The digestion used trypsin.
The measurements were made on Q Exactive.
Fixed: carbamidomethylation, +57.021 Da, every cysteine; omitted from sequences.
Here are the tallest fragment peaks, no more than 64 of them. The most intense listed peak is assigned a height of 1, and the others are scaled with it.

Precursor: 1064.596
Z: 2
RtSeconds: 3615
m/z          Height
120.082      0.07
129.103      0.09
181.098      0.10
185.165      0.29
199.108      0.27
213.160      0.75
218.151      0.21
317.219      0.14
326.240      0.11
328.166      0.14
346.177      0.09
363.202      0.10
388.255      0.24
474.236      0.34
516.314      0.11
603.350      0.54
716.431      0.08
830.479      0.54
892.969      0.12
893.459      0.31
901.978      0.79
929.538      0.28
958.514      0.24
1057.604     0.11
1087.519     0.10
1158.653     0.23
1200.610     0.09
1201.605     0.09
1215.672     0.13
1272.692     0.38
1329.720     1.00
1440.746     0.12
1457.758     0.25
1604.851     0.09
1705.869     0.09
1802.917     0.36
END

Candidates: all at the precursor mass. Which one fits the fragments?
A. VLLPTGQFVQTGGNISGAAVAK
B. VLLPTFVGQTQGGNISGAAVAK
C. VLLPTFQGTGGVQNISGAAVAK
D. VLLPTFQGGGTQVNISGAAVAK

Choice D (VLLPTFQGGGTQVNISGAAVAK).

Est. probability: 0.99
Labelled peaks: 120.082 [F immonium], 129.103 [y(1)-H2O], 181.098 [PT-H2O internal], 185.165 [a(2)], 199.108 [PT internal], 213.160 [b(2)], 218.151 [y(2)], 317.219 [y(3)], 326.240 [b(3)], 328.166 [PTF-H2O internal], 346.177 [PTF internal], 388.255 [y(4)], 474.236 [PTFQ internal], 516.314 [y(6)], 603.350 [y(7)], 716.431 [y(8)], 830.479 [y(9)], 892.969 [y(19)-H2O(2+)], 893.459 [y(19)-NH3(2+)], 901.978 [y(19)(2+)], 929.538 [y(10)], 958.514 [y(20)(2+)], 1057.604 [y(11)], 1158.653 [y(12)], 1215.672 [y(13)], 1272.692 [y(14)], 1329.720 [y(15)], 1440.746 [y(16)-NH3], 1457.758 [y(16)], 1604.851 [y(17)], 1705.869 [y(18)], 1802.917 [y(19)]